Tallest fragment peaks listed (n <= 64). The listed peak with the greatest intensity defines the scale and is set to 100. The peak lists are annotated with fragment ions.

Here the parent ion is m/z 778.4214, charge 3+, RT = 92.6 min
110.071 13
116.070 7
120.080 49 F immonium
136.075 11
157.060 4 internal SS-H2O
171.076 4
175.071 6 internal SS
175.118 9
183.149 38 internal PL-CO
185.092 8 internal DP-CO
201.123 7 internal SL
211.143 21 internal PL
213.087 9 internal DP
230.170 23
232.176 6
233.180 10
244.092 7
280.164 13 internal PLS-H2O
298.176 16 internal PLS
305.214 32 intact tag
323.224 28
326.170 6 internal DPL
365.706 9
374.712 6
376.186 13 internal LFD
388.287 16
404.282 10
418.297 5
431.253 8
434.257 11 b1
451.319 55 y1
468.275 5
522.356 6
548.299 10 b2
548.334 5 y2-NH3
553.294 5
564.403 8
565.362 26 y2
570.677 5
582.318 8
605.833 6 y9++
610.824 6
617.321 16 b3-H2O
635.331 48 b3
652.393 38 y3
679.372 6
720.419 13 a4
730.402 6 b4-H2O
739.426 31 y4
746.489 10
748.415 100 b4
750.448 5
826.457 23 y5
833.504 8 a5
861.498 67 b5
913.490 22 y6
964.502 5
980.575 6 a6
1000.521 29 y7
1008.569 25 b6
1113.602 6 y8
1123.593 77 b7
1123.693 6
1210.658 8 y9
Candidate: (+304.21)-ENSLLFDPLSSSSSNK(+304.21)
Certainty: 0.99
Alternatives: none
Elemental formula: C89[13C]14H167N21[15N]4O35; Precursor error: +0.7 ppm; Explained intensity: 78%; Bonds covered: 15 of 15; Protein: Aminopeptidase N (ANPEP, P15144)

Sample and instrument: Material from Homo sapiens was analysed. Cleaved with trypsin. Which instrument and fragmentation? Orbitrap Exploris 480 and HCD.